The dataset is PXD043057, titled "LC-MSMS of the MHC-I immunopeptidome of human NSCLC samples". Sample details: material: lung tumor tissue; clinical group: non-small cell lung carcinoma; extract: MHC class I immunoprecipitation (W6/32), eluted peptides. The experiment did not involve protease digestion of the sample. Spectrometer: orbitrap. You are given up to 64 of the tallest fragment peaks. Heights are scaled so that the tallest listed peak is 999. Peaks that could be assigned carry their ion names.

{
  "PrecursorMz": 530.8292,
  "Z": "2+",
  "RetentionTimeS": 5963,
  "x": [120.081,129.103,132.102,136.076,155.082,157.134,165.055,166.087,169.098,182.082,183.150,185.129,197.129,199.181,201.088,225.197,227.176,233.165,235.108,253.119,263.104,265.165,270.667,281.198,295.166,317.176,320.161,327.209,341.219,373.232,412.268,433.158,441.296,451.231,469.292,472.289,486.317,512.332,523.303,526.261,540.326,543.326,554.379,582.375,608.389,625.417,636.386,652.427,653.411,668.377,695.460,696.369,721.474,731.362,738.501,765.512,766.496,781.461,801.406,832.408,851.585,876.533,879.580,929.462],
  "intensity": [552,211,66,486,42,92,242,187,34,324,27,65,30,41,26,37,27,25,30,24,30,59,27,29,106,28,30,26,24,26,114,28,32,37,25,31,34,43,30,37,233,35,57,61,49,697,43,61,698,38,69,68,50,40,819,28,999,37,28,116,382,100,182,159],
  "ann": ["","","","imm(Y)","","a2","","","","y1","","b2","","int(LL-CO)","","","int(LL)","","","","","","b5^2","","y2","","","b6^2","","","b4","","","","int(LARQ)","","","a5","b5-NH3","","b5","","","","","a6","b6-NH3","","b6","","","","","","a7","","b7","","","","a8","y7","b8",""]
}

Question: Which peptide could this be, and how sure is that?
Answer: ALARQLLLY
P(correct): 0.99
Next best: n/a

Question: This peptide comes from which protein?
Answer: Putative RNA-binding protein 15B (RBM15B, Q8NDT2), residues 200 to 208.